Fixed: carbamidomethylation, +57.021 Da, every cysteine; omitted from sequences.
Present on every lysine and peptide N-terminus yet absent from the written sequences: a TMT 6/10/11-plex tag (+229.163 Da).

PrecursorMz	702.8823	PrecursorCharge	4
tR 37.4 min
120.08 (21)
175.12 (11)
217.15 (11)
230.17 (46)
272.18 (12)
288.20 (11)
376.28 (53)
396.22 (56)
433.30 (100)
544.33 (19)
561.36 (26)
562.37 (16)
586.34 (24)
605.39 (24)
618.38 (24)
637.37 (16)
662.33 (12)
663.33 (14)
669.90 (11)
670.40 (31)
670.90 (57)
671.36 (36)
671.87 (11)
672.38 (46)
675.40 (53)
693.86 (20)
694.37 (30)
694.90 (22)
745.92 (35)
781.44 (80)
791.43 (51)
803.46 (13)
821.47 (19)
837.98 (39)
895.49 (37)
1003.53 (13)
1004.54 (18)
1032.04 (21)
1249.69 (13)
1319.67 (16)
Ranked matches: {"VEVGKDQEFAIDTN[Deamidated]GAGGQGK": 0.95}
Modifications: deamidation on N14
Molecular formula: C113[13C]12H201N28[15N]3O41
Calculated monoisotopic mass: 2807.4910 Da
Intensity explained: 54%
Protein: Filamin B (Flnb, A0A0G2JXT8)
Position in protein: 956-976
Taxon: Rattus norvegicus
Observed mass: 2807.500 Da
Order not fixed by the main ion series: V1-E8, T13-N14
Peak annotations: y2 at 433.30, b10^2+ at 781.44, y1 at 376.28, y5 at 675.40, cleaved tag at 230.17, b8^2+ at 672.38, b11^2+ at 837.98, b12^2+ at 895.49, b9^2+ at 745.92, y3 at 561.36, y4 at 618.38, Imm-F at 120.08, b15^2+ at 1032.04, y3-17 at 544.33, y7 at 803.46, b14^2+ at 1003.53

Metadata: The biological source of the sample is Rattus norvegicus. The sample: material: adenohypophysis; multiplexed conditions: negative control and GnRH (gonadorelin) treated. The protease used was trypsin. Spectra were acquired by HCD fragmentation; the instrument was Q Exactive HF.